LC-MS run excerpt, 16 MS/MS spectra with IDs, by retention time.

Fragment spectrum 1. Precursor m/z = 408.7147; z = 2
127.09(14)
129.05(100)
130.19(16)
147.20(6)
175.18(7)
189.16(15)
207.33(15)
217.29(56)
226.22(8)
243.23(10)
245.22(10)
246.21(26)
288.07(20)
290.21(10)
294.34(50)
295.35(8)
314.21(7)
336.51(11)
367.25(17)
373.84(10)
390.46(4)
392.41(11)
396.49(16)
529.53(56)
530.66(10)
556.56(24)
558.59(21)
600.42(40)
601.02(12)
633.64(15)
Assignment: TDAPGSIR
Estimated probability: 90%
Molecular formula: C33H57N11O13
Calculated mass: 815.4137 Da
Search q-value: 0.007
Peaks accounted for: y1+ at 175.18, y5+ at 529.53, y6+ at 600.42, b2+ at 217.29, b4-H2O+ at 367.25, a2+ at 189.16, b3+ or y2+ at 288.07, y5+ iso1 at 530.66

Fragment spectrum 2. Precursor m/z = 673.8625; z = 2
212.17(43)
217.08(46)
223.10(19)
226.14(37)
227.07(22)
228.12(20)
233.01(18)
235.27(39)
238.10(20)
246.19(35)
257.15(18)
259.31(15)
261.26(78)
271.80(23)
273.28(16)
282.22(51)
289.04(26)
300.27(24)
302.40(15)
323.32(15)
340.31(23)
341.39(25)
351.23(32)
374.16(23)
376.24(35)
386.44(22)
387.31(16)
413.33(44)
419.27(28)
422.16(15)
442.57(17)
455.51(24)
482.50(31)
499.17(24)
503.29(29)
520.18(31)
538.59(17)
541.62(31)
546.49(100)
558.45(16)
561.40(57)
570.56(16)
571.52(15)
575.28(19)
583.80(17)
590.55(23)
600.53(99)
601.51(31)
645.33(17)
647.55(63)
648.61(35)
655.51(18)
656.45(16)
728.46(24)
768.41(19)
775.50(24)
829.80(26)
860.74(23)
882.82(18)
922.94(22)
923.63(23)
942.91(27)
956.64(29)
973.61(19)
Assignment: DTTSLTKPELNK
Estimated probability: 99%
Molecular formula: C57H99N15O22
Calculated mass: 1345.7089 Da
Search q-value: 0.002
Peaks accounted for: y2+ at 261.26, y4+ at 503.29, y5+ at 600.53, y6+ at 728.46, y7+ at 829.80, b2+ at 217.08, b9+ at 973.61, b3-H2O+ at 300.27, b9-NH3+ at 956.64, y5+ iso1 at 601.51

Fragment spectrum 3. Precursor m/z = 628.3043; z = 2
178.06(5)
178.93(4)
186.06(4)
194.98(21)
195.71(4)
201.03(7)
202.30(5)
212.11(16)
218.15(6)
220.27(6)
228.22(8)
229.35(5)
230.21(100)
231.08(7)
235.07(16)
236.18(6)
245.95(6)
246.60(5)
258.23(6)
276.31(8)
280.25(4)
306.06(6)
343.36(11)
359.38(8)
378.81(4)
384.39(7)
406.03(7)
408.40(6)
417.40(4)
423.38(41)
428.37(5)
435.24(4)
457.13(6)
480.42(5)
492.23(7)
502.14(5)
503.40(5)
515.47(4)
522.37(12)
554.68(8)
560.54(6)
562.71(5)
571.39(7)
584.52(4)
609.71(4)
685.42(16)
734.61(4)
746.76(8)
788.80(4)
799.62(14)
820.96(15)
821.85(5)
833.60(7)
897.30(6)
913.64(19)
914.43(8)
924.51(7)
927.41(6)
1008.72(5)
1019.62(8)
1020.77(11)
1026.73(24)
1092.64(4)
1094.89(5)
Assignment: TQINNYVM[Oxidation]EK
Estimated probability: 99%
Molecular formula: C53H86N14O19S
Calculated mass: 1254.5914 Da
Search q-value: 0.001
Peaks accounted for: y2+ at 276.31, y3+ at 423.38, y4+ at 522.37, y5+ at 685.42, y6+ at 799.62, y7+ at 913.64, y8+ at 1026.73, b2+ at 230.21, b3+ at 343.36, b5+ at 571.39, b6+ at 734.61, b7+ at 833.60, y2-H2O+ at 258.23, y8-H2O+ at 1008.72, b2-H2O+ at 212.11, b9-NH3+ at 1092.64, a2+ at 202.30

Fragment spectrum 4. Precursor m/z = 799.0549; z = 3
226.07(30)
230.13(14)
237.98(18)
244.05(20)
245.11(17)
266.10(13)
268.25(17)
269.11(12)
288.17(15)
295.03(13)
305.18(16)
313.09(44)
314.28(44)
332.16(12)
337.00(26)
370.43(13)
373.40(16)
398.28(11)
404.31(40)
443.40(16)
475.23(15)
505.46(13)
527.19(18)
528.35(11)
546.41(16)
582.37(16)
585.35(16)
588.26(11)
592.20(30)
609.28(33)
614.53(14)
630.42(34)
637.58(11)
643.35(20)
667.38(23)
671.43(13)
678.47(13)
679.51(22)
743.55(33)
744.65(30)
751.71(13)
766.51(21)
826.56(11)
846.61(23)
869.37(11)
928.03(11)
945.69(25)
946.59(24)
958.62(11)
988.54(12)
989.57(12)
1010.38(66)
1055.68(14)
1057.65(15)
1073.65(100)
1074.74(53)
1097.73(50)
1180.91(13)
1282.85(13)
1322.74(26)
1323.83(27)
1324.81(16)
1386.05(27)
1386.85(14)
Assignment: HGHQGLLTTQPQSPM[Oxidation]SSSTTQR
Estimated probability: 99%
Molecular formula: C97H159N33O36S
Calculated mass: 2394.1346 Da
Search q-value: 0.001
Peaks accounted for: y3+ at 404.31, y4+ at 505.46, y6+ at 679.51, y7+ at 766.51, y10+ at 1097.73, y12+ at 1322.74, b6+ at 630.42, b7+ at 743.55, b9+ at 945.69, b10+ at 1073.65, b8-H2O+ at 826.56, b10-H2O+ at 1055.68, b10+ iso1 at 1074.74, y12+ iso1 at 1323.83

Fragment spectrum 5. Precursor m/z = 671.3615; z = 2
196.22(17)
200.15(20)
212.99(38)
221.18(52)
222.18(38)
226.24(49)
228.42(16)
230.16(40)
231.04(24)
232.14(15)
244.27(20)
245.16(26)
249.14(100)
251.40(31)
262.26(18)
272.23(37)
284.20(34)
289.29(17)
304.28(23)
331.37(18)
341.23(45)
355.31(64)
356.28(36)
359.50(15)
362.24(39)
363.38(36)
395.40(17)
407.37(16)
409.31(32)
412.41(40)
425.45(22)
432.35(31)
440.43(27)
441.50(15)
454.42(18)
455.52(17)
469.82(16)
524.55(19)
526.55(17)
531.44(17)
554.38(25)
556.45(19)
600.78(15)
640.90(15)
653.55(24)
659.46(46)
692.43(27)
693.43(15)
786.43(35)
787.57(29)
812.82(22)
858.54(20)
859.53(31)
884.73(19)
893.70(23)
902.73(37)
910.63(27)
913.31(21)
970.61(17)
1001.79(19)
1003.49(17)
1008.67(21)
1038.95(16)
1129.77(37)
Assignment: LVAGVNEQVQER
Estimated probability: 99%
Molecular formula: C56H96N18O20
Calculated mass: 1340.7048 Da
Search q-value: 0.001
Peaks accounted for: y2+ at 304.28, y3+ at 432.35, y4+ at 531.44, y5+ at 659.46, y7+ at 902.73, y8+ at 1001.79, y10+ at 1129.77, b3+ at 284.20, b4+ at 341.23, b5+ at 440.43, b6+ at 554.38, b9+ at 910.63, b9-NH3+ at 893.70, a5+ at 412.41

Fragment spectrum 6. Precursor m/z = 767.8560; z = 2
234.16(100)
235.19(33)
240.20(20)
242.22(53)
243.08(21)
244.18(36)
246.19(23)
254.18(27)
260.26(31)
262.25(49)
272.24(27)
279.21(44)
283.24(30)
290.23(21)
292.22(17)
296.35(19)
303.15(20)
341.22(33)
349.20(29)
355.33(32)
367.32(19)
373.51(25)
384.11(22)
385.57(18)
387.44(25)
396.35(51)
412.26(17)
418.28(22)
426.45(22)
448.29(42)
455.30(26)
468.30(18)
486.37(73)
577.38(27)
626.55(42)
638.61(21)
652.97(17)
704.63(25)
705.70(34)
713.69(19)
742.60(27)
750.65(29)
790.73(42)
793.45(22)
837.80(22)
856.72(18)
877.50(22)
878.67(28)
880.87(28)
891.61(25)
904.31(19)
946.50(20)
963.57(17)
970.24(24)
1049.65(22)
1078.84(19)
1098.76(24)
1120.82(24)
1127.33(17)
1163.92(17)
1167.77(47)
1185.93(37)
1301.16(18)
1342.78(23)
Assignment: YDASQDEHSELLK
Estimated probability: 90%
Molecular formula: C65H99N17O26
Calculated mass: 1533.6947 Da
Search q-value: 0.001
Peaks accounted for: y2+ at 260.26, y3+ at 373.51, y9+ at 1098.76, y10+ at 1185.93, b2+ at 279.21, b8+ at 946.50, y2-H2O+ at 242.22, y3-H2O+ at 355.33

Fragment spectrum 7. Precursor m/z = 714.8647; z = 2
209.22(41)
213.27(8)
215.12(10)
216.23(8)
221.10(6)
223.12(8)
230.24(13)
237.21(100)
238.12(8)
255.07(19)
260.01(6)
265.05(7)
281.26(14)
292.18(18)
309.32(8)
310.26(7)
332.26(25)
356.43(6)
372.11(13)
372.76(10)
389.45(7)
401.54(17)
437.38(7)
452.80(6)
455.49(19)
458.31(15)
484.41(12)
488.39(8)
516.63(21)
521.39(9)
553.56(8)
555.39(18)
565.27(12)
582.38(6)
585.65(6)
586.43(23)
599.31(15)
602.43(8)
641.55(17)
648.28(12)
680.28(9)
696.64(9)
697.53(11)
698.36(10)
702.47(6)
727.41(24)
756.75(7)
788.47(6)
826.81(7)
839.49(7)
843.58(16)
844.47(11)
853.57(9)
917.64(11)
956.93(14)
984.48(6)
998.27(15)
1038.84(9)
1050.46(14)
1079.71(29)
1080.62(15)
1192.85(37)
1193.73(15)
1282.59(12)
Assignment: HVIYQSDYLYK
Estimated probability: 99%
Molecular formula: C68H97N15O19
Calculated mass: 1427.7085 Da
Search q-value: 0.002
Peaks accounted for: y4+ at 586.43, y6+ at 788.47, y8+ at 1079.71, y9+ at 1192.85, b2+ at 237.21, b5+ at 641.55, b7+ at 843.58, b10+ at 1282.59, y2-H2O+ at 292.18, b3-H2O+ at 332.26, a2+ at 209.22, b7+ iso1 at 844.47, y8+ iso1 at 1080.62, y9+ iso1 at 1193.73

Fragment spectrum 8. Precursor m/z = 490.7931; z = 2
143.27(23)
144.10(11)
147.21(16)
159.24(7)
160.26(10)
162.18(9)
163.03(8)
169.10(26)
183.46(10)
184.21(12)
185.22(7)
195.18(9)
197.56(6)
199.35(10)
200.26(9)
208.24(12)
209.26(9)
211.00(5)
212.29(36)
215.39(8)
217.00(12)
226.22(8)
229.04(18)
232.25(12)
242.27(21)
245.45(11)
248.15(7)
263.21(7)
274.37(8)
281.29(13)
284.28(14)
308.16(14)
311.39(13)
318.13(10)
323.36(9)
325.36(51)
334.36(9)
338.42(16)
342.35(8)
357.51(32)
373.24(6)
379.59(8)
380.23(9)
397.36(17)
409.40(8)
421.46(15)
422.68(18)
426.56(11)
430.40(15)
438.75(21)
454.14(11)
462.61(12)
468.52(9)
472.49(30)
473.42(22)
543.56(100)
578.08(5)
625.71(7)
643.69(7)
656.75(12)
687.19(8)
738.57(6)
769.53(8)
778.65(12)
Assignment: NPLLGEPLK
Estimated probability: 95%
Molecular formula: C45H77N11O13
Calculated mass: 979.5702 Da
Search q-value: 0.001
Peaks accounted for: y1+ at 147.21, y3+ at 357.51, y5+ at 543.56, y6+ at 656.75, y7+ at 769.53, b2+ at 212.29, b3+ at 325.36, y2-H2O+ at 242.27, b2-NH3+ at 195.18, b4-NH3+ at 421.46, a2+ at 184.21

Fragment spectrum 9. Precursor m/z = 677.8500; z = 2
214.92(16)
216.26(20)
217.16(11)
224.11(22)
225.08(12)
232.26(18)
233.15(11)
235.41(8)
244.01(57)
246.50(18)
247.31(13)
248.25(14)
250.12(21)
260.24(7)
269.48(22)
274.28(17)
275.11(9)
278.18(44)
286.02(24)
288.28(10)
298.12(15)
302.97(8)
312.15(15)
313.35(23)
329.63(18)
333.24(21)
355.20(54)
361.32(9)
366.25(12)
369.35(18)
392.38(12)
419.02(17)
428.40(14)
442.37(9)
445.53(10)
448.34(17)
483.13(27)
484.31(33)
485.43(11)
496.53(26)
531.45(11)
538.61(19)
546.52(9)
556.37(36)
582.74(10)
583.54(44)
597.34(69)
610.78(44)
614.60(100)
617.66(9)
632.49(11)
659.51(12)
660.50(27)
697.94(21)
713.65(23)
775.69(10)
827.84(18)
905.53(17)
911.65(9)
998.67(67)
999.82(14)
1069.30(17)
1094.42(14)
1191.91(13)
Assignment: LGDASSQLSSYVK
Estimated probability: 90%
Molecular formula: C58H95N15O22
Calculated mass: 1353.6776 Da
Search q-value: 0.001
Peaks accounted for: y2+ at 246.50, y4+ at 496.53, y5+ at 583.54, y8+ at 911.65, y9+ at 998.67, b6+ at 531.45, b7+ at 659.51, y3-NH3+ at 392.38, y9+ iso1 at 999.82

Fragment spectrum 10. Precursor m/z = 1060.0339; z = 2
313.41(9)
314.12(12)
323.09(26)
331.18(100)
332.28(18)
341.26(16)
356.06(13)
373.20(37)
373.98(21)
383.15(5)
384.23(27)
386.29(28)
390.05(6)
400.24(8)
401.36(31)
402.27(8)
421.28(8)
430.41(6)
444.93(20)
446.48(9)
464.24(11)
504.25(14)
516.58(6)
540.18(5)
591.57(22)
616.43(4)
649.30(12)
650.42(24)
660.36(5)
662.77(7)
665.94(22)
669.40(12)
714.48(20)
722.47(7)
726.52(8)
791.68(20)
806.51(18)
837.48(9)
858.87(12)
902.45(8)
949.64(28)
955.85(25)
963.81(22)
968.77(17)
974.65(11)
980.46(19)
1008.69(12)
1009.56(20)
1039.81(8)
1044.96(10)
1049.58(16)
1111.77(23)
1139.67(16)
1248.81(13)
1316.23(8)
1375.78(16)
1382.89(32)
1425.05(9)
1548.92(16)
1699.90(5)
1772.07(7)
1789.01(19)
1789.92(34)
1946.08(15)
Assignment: RDEYLPPHPPQETLDVGR
Estimated probability: 90%
Molecular formula: C93H143N27O30
Calculated mass: 2118.0494 Da
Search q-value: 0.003
Peaks accounted for: y3+ at 331.18, y4+ at 446.48, y10+ at 1111.77, y11+ at 1248.81, b3+ at 401.36, b8+ at 1008.69, b11++ at 665.94, b15+ at 1789.01, y3-H2O+ at 313.41, y17-NH3+ at 1946.08, b3-H2O+ at 383.15, b3-NH3+ at 384.23, b15-NH3+ at 1772.07, a3+ at 373.20, b3+ iso1 at 402.27

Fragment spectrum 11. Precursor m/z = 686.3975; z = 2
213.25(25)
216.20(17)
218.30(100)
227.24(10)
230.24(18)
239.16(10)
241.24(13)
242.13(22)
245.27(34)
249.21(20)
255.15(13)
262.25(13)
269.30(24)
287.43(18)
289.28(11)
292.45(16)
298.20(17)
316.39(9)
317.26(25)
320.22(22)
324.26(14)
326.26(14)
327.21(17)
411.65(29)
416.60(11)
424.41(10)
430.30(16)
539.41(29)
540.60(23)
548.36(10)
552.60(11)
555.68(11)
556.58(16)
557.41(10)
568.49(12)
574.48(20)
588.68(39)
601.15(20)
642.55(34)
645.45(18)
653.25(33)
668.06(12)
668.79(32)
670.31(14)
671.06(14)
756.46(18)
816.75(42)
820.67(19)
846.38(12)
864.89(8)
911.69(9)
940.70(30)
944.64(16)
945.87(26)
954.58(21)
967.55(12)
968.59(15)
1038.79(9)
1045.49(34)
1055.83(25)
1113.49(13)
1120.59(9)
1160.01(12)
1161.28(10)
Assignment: LVNTQGELLSVAK
Estimated probability: 98%
Molecular formula: C60H106N16O20
Calculated mass: 1370.7769 Da
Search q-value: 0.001
Peaks accounted for: y2+ at 218.30, y3+ at 317.26, y8+ at 816.75, y9+ at 944.64, y10+ at 1045.49, b2+ at 213.25, b3+ at 327.21, b5+ at 556.58, b9+ at 968.59, b10+ at 1055.83, b5-NH3+ at 539.41

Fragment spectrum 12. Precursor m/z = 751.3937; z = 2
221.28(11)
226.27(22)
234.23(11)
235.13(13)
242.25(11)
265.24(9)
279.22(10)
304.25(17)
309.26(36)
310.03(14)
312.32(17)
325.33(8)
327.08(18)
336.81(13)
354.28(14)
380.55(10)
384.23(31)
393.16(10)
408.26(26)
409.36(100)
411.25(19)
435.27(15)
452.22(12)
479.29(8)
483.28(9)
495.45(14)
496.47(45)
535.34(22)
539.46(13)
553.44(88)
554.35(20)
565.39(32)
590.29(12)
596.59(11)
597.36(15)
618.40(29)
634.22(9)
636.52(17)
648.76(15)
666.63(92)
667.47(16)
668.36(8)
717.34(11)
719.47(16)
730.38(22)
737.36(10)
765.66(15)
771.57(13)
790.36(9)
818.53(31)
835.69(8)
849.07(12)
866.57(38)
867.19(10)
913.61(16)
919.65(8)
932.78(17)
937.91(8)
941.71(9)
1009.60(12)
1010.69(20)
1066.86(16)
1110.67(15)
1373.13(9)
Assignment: [Gln->pyro-Glu]-QELGPGATVLGSPHR
Estimated probability: 99%
Molecular formula: C65H104N20O21
Calculated mass: 1500.7685 Da
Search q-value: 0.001
Peaks accounted for: y2+ at 312.32, y3+ at 409.36, y4+ at 496.47, y5+ at 553.44, y6+ at 666.63, y7+ at 765.66, y8+ at 866.57, b3+ at 354.28, b4+ at 411.25, b6+ at 565.39, b7+ at 636.52, b8+ at 737.36, y9-H2O+ at 919.65, b7-H2O+ at 618.40, b8-H2O+ at 719.47, b9-H2O+ at 818.53, y5+ iso1 at 554.35, y6+ iso1 at 667.47

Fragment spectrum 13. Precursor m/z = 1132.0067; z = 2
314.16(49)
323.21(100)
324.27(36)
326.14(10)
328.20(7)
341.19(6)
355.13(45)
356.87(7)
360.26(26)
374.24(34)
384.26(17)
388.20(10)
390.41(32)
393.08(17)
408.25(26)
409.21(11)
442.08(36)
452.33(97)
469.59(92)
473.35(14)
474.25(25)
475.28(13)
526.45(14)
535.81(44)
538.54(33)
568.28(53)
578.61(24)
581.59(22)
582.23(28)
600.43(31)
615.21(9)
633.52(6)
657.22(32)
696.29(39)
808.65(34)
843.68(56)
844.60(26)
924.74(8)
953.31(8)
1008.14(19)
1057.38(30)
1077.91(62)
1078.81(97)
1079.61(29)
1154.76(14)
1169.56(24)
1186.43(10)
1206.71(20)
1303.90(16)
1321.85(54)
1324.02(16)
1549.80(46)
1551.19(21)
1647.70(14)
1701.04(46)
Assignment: [Gln->pyro-Glu]-QQTEEDEVDEAYWTSPKPK
Estimated probability: 90%
Molecular formula: C99H143N23O38
Calculated mass: 2261.9964 Da
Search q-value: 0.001
Peaks accounted for: y4+ at 469.59, y7+ at 843.68, y9+ at 1077.91, y10+ at 1206.71, y11+ at 1321.85, y13+ at 1549.80, b3+ at 341.19, b9+ at 1057.38, b10+ at 1186.43, y11-H2O+ at 1303.90, y16-H2O++ at 953.31, b3-H2O+ at 323.21, b4-H2O+ at 452.33, b5-H2O+ at 581.59, b5-NH3+ at 582.23, b6-H2O+ at 696.29, b10-NH3+ at 1169.56, y7+ iso1 at 844.60

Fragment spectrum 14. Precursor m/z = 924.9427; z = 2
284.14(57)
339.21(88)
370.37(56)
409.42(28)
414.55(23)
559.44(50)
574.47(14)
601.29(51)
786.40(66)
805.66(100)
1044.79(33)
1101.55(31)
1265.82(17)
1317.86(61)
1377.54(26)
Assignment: GVAVAWETDDGFEPVTR
Estimated probability: 90%
Molecular formula: C82H121N21O28
Calculated mass: 1847.8690 Da
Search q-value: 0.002
Peaks accounted for: y5+ at 601.29, y7+ at 805.66, y11+ at 1265.82, b10+ at 1044.79, b11+ at 1101.55, b13+ at 1377.54, a5+ at 370.37

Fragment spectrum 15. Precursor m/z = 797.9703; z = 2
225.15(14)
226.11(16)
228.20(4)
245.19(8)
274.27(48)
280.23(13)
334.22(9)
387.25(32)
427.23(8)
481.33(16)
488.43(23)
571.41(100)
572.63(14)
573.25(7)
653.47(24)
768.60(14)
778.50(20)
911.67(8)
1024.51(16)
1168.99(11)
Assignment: GAQGIVQSGLIPSLVR
Estimated probability: 90%
Molecular formula: C70H123N21O21
Calculated mass: 1593.9202 Da
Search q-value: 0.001
Peaks accounted for: y2+ at 274.27, y3+ at 387.25, y5+ at 571.41, y11+ at 1168.99, b5+ at 427.23, b10+ at 911.67, b11+ at 1024.51

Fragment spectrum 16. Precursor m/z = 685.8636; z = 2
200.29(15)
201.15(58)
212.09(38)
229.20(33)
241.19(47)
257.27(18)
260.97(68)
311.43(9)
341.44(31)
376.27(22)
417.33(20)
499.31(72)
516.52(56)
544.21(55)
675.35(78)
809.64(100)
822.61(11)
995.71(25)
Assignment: DLM[Oxidation]SVIFNFIR
Estimated probability: 99%
Molecular formula: C63H99N15O17S
Calculated mass: 1369.7064 Da
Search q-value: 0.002
Peaks accounted for: y6+ at 809.64, y8+ at 995.71, b2+ at 229.20, b3+ at 376.27, b6+ at 675.35, b7+ at 822.61, y3-H2O+ at 417.33, a2+ at 201.15

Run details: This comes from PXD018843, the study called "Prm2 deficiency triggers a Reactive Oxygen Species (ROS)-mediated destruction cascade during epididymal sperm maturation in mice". This one is from Mus musculus. Sperm lysed in RIPA with DTT; SDS-PAGE, lanes cut into 12 fractions, in-gel tryptic digestion; nanoAcquity LC on HSS-T3 C18 column coupled to LTQ Orbitrap Elite; label-free quantification. Proteins were proteolysed with trypsin. Measured on LTQ Orbitrap Elite (CID). Fragments were measured at unit resolution, so match them within 0.5 m/z.